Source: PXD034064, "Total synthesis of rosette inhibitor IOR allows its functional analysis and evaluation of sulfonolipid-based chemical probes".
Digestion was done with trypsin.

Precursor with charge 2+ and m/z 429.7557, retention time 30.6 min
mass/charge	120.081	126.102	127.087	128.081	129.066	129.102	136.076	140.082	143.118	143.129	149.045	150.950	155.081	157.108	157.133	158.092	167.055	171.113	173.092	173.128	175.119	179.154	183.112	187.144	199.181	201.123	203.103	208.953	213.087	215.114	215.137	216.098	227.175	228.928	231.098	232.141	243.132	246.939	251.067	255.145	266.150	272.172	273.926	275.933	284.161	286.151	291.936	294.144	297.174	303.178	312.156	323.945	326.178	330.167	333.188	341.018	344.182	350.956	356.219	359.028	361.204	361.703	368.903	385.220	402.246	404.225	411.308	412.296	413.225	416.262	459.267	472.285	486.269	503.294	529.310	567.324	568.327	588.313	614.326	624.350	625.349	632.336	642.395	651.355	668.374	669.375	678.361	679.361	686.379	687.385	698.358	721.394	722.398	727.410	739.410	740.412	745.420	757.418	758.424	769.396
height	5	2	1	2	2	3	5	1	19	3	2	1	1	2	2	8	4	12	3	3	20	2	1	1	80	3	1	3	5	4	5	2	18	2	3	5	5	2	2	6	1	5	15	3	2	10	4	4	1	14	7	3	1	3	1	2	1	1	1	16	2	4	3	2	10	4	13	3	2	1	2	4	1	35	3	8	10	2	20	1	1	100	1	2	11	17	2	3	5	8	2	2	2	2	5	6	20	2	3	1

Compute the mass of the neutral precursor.
It is 857.497 Da, since (m/z − 1.00728) × 2 gives that value.

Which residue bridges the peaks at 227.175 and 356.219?
The residue mass of glutamate (E) is 129.043, which matches the gap of 129.044.

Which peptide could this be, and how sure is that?
IIETVAGR 99%

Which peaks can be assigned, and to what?
632.336 -> y6; 199.181 -> a2; 503.294 -> y5; 745.420 -> y7; 614.326 -> y6-H2O; 175.119 -> y1; 143.118 -> int VA-CO; 227.175 -> b2; 303.178 -> y3; 171.113 -> int VA; 402.246 -> y4; 286.151 -> y3-NH3; 158.092 -> y1-NH3; 312.156 -> int ETV-H2O; 215.137 -> int IE-CO; 232.141 -> y2; 243.132 -> int IE; 213.087 -> int ET-H2O; 215.114 -> y2-NH3; 231.098 -> int ET; 173.128 -> int TV-CO; 330.167 -> int ETV; 201.123 -> int TV; 385.220 -> y4-NH3; 727.410 -> y7-H2O; 129.066 -> int AG; 157.108 -> y1-H2O; 183.112 -> int TV-H2O; 344.182 -> int IET; 356.219 -> b3; 486.269 -> y5-NH3; 203.103 -> int ET-CO

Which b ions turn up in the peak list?
b2 and b3.

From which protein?
DNA-directed RNA polymerase subunit beta' (rpoC, A0A918Q9F5, Echinicola pacifica), residues 584 to 591 (shared; other genes: 1).

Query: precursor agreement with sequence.
The m/z calculates to 429.7558, so the error is -0.3 ppm.